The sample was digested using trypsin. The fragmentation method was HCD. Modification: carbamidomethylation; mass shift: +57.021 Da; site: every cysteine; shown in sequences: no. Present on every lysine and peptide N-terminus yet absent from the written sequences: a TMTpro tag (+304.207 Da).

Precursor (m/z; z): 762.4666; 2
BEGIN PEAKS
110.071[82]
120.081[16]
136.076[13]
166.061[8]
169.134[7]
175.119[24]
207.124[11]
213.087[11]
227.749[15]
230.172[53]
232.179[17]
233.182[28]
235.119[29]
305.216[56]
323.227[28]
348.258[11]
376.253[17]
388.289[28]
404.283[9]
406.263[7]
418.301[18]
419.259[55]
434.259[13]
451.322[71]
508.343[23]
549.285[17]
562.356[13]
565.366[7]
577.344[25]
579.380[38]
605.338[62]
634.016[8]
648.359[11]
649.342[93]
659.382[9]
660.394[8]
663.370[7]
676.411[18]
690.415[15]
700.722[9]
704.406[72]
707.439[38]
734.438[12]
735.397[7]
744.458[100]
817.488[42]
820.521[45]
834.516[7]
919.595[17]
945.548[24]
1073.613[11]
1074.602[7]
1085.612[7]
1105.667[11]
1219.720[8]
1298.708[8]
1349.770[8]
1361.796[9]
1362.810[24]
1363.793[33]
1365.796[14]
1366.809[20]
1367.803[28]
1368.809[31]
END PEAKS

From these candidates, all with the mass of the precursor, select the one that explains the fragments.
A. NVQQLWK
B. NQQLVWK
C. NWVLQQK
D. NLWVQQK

Result: C, NWVLQQK. The b and y ions that match come to 4 for A, 4 for B, 12 for C and 8 for D.

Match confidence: 99%
Fragment assignments: tag ion (305.22), b_1 (419.26), y_1 (451.32), y_2-NH3 (562.36), a_2 (577.34), y_2 (579.38), b_2 (605.34), a_3 (676.41), y_3-NH3 (690.42), b_3 (704.41), y_3 (707.44), b_4 (817.49), y_4 (820.52), y_5 (919.60), b_5 (945.55), b_6 (1073.61), y_6 (1105.67)